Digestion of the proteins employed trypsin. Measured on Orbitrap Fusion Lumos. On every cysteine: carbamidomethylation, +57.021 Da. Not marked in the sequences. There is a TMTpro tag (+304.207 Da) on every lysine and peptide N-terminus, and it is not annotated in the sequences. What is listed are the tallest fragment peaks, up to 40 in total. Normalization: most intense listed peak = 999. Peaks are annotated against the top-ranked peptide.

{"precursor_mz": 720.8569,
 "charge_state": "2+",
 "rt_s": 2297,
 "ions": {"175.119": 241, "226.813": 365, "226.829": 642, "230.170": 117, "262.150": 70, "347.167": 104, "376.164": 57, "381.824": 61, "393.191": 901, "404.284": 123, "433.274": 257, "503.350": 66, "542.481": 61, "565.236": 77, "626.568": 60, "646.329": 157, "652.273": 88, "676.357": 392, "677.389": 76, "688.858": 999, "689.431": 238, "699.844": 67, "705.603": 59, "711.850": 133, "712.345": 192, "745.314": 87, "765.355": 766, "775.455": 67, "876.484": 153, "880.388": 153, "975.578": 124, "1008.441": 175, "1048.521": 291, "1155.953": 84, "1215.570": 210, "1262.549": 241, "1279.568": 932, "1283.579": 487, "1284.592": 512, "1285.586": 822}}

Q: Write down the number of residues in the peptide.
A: Length: 10 residues.

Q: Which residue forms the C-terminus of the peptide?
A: R, arginine.

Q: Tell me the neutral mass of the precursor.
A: 1439.699 Da, calculated as (m/z − 1.00728) × 2.

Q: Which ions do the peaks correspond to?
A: [(175.119, "y1"), (262.150, "y2"), (376.164, "y3-NH3"), (393.191, "y3"), (433.274, "b1"), (565.236, "y5"), (652.273, "y6"), (676.357, "b3"), (711.850, "precursor-H2O++"), (712.345, "precursor-NH3++"), (765.355, "y7"), (880.388, "y8"), (1008.441, "y9"), (1048.521, "b7")]

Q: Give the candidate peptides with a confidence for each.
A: QQDLSGDMSR
Probability: 99%
Not ruled out: n/a

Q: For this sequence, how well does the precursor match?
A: We calculate m/z 720.8572, so the error is -0.5 ppm.

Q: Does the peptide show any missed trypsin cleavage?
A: It has none.

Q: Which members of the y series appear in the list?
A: y1, y2, y3, y5, y6, y7, y8 and y9.

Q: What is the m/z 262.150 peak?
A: It is y2 at m/z 262.150: the last 2 residues (SR), charge 1+.